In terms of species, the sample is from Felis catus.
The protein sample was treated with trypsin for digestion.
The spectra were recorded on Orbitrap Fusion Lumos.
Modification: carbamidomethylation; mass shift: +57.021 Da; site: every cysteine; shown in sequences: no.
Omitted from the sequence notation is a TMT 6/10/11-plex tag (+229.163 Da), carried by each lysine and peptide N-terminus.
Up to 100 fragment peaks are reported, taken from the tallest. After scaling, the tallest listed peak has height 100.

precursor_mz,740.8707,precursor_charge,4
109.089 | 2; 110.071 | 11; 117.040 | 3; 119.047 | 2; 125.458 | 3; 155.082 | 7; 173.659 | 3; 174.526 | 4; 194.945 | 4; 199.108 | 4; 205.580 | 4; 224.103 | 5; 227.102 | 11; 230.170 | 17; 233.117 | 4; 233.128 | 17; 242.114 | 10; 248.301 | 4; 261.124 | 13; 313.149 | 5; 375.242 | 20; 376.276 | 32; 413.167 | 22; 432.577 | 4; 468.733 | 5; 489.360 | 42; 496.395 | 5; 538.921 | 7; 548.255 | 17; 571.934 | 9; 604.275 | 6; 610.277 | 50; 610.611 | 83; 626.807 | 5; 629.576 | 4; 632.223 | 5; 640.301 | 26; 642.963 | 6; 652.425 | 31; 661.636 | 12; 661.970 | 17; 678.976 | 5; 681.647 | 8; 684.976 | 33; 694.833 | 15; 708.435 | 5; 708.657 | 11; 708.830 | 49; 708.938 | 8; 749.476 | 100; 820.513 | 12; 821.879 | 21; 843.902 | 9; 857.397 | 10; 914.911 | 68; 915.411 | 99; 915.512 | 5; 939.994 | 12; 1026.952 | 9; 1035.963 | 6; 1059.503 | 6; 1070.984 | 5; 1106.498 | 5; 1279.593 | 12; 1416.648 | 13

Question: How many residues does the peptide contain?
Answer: Peptide length = 22 residues.

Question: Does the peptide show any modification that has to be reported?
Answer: No modifications to list.

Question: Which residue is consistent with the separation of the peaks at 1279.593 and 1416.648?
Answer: Measured gap 137.055 versus residue mass 137.059: a match to histidine (H).

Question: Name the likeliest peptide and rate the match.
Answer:
- YCRPESQEHPEADPGSAAPYLK	very high

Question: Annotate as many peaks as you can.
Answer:
110.071: immonium H
155.082: internal PG
199.108: internal PE-CO
224.103: internal PGS-H2O
227.102: internal PE
230.170: intact tag
233.128: internal PY-CO
242.114: internal PGS
261.124: internal PY
313.149: internal PGSA
375.242: y_4++
376.276: y_1
413.167: internal PEAD
489.360: y_2
548.255: b_11+++
571.934: b_12+++
610.277: b_13+++
610.611: b_13+++ isotope
640.301: b_8++
652.425: y_3
661.636: b_15+++
661.970: b_15+++ isotope
708.830: b_9++
749.476: y_4
820.513: y_5
821.879: b_11++
857.397: b_12++
914.911: b_13++
915.411: b_13++ isotope
1026.952: b_16-NH3++
1070.984: b_17++
1106.498: b_18++
1279.593: b_8
1416.648: b_9

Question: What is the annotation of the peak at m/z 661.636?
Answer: That peak, m/z 661.636, is b_15+++: the first 15 residues (YCRPESQEHPEADPG), charge 3+.

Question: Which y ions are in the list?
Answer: y1, y2, y3, y4 and y5.

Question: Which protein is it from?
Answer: Signal transducer and activator of transcription (STAT3, A0ABI7ZCK2), residues 686 to 707.

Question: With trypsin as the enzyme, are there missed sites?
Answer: None.